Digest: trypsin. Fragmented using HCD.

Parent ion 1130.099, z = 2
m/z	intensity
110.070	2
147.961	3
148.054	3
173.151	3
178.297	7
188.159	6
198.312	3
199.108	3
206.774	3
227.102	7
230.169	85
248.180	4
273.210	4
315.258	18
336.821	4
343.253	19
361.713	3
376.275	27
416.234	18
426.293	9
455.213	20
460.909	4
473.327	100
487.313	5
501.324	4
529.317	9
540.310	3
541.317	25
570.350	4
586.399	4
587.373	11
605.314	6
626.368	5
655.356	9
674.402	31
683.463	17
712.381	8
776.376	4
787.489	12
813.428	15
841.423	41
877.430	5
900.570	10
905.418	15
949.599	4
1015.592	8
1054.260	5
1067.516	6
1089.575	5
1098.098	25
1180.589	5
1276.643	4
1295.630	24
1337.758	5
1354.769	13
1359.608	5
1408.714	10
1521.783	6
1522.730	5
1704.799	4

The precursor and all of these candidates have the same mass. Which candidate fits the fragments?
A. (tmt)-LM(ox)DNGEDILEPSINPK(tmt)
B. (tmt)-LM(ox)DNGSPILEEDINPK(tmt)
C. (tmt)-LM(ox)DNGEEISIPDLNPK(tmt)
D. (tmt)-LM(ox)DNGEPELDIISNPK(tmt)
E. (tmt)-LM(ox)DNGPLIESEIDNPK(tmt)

D
Ion types: b and y; matched: 9 for A, 6 for B, 8 for C, 13 for D and 6 for E.

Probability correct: 0.99
Annotated peaks: 230.169 whole tag, 315.258 a1, 343.253 b1, 376.275 y1, 426.293 b2-CH4SO, 455.213 int(PELD), 473.327 y2, 541.317 b3-CH4SO, 570.350 y3-NH3, 587.373 y3, 605.314 b3, 655.356 b4-CH4SO, 674.402 y4, 712.381 b5-CH4SO, 776.376 b5, 787.489 y5, 841.423 b6-CH4SO, 877.430 a6, 900.570 y6, 905.418 b6, 1015.592 y7, 1067.516 b8-CH4SO, 1098.098 parent-CH4SO(2+), 1295.630 b10-CH4SO, 1337.758 y10-NH3, 1354.769 y10, 1359.608 b10, 1408.714 b11-CH4SO